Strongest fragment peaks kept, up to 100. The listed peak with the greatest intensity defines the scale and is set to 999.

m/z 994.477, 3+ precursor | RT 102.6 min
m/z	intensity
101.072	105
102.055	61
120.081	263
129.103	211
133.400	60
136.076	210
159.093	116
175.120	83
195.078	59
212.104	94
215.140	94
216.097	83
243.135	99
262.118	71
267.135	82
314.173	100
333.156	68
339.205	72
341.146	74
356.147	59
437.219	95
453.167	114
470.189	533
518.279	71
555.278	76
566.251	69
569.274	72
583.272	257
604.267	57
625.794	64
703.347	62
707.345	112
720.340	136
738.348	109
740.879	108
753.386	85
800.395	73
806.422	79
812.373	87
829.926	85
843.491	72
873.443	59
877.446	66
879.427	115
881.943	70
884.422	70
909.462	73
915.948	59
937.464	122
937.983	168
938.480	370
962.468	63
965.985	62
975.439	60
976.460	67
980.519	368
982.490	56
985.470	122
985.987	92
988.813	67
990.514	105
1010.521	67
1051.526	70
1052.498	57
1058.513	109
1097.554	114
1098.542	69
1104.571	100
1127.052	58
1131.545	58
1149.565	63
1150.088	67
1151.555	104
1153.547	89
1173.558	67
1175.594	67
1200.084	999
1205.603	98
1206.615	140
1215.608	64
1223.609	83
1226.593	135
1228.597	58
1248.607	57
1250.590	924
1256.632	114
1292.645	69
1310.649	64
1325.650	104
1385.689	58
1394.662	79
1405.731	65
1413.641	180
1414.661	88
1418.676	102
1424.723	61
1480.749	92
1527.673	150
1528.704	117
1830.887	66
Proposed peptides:
1) NPEEIPWGEVGADYVVESTGVFTDKDK (0.99)
Modified residues: none
Elemental formula: C133H197N31O47
Backbone bonds with an ion: 13 of 26
Measured neutral mass: 2980.409 Da
Order not shown by the fragments: N1-P2, P6-W7, G8-V10, G11-Y14, G20-V21, F22-K27
Fragment ions:
102.055  Imm-E
120.081  Imm-F
129.103  y1-H2O
136.076  Imm-Y
159.093  Imm-W
195.078  b2-NH3
212.104  b2
341.146  b3
356.147  PEE internal
453.167  b4-NH3
470.189  b4
555.278  a5
566.251  b5-NH3
569.274  PWGEV internal
583.272  b5
753.386  y6
909.462  y8
915.948  y17^2
988.813  prec-NH3^3
1010.521  y9
1058.513  y20^2
1097.554  y10
1151.555  b10
1200.084  y22^2
1226.593  y11
1256.632  y23^2
1325.650  y12
1385.689  y25^2
1424.723  y13
1830.887  y17
Further peaks fit a co-eluting peptide: ELAFNYPSEMVNGVFDR [z=2] - y1 175.120, b2 243.135, b3 314.173, y3 437.219, b6 738.348, y7 806.422, y8 937.464, y11 1250.590

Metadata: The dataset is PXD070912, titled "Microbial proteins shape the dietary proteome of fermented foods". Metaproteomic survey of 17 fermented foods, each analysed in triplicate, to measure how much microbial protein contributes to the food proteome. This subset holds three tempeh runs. Sample details: material: tempeh; extract: SDS lysate, S-Trap tryptic peptides. The digest was prepared with trypsin. Fragmentation was carried out by HCD, with Orbitrap Exploris 480 as the instrument.